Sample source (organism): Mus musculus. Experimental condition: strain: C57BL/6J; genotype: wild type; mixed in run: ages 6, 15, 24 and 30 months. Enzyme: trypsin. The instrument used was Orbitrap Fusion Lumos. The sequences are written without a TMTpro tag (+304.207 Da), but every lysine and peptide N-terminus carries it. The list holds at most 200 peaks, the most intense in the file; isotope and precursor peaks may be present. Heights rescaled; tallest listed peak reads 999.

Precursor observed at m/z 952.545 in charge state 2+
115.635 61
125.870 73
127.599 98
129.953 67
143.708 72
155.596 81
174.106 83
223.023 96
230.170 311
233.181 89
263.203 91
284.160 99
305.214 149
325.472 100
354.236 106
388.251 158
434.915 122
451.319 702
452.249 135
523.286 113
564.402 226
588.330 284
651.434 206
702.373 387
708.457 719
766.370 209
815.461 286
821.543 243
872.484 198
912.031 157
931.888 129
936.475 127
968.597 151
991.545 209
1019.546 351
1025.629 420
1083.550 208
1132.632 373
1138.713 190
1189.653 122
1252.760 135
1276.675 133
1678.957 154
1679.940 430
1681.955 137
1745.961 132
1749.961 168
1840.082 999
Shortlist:
* M[Oxidation]AENLGFLGSLK, confident
Modifications: oxidation on M1; Calculated monoisotopic mass: 1903.0734 Da; Share of listed intensity explained: 58%; Protein: Succinate--CoA ligase [GDP-forming] subunit beta, mitochondrial (Suclg2, Q9Z2I8); Species: Mus musculus; Precursor neutral mass: 1903.075 Da
Peak labels: 305.214 is cleaved tag | 451.319 is y1+ | 452.249 is b1+ | 523.286 is b2+ | 564.402 is y2+ | 588.330 is b3-CH4SO+ | 651.434 is y3+ | 702.373 is b4-CH4SO+ | 708.457 is y4+ | 766.370 is b4+ | 815.461 is b5-CH4SO+ | 821.543 is y5+ | 872.484 is b6-CH4SO+ | 936.475 is b6+ | 1019.546 is b7-CH4SO+ | 1025.629 is y7+ | 1083.550 is b7+ | 1132.632 is b8-CH4SO+ | 1138.713 is y8+ | 1189.653 is b9-CH4SO+ | 1252.760 is y9+ | 1276.675 is b10-CH4SO+